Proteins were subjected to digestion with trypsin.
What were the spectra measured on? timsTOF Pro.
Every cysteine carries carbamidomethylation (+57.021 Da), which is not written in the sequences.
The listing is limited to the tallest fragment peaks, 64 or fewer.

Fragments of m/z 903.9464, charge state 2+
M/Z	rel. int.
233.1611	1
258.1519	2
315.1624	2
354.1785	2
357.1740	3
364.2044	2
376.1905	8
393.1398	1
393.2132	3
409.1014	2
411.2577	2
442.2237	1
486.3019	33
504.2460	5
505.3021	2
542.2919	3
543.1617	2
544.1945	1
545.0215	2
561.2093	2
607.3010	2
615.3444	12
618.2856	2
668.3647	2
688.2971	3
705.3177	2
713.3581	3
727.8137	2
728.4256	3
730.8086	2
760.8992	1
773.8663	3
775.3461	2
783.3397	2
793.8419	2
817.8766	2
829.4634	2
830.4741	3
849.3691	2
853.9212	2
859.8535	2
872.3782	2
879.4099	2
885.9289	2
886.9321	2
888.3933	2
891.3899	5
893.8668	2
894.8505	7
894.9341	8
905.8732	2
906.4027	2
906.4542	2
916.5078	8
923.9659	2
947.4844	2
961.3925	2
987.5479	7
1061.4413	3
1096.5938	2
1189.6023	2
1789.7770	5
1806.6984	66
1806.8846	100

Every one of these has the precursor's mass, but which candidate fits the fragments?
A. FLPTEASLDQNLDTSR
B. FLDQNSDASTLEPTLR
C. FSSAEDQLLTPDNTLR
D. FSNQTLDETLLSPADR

The answer is FLDQNSDASTLEPTLR, option B. Looking at matched b and y ions, we get 1 for A, 13 for B, 0 for C and 0 for D.

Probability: 99%
Labelled peaks:
mz,ion
486.3019,y_4
615.3444,y_5
728.4256,y_6
829.4634,y_7
916.5078,y_8
987.5479,y_9
1189.6023,y_11
773.8663,y_14²⁺
376.1905,b_3
504.2460,b_4
618.2856,b_5
705.3177,b_6
891.3899,b_8
688.2971,b_6-NH3
961.3925,b_9-NH3
1061.4413,b_10-H2O
233.1611,a_2
894.9341,precursor-H2O²⁺
1806.8846,precursor
357.1740,internal-LDQ